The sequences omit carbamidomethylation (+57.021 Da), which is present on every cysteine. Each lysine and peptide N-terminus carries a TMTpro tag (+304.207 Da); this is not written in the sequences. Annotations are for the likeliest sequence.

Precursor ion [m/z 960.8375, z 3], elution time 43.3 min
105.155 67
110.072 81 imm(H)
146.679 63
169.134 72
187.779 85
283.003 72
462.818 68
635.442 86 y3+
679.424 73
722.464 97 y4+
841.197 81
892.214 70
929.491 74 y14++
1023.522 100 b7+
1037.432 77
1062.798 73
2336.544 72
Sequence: FGNVDADSPVEETIQDHSALK
Match probability: 60%
Measured neutral mass: 2879.491 Da

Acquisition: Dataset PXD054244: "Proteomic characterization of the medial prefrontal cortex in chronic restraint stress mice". The sample under study is from Mus musculus. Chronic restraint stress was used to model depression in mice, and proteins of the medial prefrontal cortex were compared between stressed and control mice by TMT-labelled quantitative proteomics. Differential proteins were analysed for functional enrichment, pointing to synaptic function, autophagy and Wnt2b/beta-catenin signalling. The sample: material: medial prefrontal cortex. Protease: trypsin. Acquisition was done on Orbitrap Fusion Lumos.